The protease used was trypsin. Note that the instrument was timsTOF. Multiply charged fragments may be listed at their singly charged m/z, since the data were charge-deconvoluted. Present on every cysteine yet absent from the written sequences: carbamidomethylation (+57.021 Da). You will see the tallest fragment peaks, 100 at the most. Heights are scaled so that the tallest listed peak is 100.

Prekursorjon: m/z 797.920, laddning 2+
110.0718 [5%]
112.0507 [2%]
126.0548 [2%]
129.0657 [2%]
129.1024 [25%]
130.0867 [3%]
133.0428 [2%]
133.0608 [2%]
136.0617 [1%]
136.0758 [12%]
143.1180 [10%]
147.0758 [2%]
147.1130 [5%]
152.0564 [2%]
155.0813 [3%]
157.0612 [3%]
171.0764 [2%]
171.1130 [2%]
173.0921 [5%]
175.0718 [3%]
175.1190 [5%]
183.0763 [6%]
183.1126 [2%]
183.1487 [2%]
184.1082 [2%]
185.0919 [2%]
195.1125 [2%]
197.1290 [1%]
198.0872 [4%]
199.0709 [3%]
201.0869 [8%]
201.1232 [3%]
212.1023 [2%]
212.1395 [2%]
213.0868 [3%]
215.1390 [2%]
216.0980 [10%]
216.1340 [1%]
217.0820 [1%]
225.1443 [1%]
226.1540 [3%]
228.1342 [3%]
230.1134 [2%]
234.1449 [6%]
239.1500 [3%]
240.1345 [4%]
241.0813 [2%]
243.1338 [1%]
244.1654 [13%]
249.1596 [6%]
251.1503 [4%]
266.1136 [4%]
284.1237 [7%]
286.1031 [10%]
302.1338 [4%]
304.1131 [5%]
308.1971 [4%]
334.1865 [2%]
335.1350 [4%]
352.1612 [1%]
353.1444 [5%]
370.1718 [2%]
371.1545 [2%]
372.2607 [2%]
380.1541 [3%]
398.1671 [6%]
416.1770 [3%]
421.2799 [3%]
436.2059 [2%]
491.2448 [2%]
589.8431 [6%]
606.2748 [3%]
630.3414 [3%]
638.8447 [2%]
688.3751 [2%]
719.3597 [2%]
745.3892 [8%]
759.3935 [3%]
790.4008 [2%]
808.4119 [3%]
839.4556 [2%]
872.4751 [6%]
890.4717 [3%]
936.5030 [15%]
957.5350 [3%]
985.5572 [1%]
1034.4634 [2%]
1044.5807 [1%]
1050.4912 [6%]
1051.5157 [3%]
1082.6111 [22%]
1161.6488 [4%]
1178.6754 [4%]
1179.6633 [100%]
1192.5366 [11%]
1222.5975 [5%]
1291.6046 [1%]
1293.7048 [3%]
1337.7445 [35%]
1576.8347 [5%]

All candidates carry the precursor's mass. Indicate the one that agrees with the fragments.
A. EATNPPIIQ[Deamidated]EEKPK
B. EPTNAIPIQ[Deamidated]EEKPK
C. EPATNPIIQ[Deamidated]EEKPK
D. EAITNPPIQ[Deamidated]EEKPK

A; EATNPPIIQ[Deamidated]EEKPK. Matched fragment ions of the b and y series: 13 for A, 7 for B, 8 for C and 7 for D.

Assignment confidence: almost certain
Identified fragments: 129.1024: y1-H2O | 130.0867: y1-NH3 | 147.1130: y1 | 173.0921: a2 | 183.0763: b2-H2O | 201.0869: b2 | 226.1540: y2-H2O | 244.1654: y2 | 284.1237: b3-H2O | 302.1338: b3 | 308.1971: int(PPI) | 372.2607: y3 | 398.1671: b4-H2O | 416.1770: b4 | 421.2799: int(PPII) | 630.3414: y5 | 638.8447: y11-NH3++ | 759.3935: y6 | 872.4751: y7 | 985.5572: y8 | 1082.6111: y9 | 1161.6488: y10-H2O | 1179.6633: y10 | 1293.7048: y11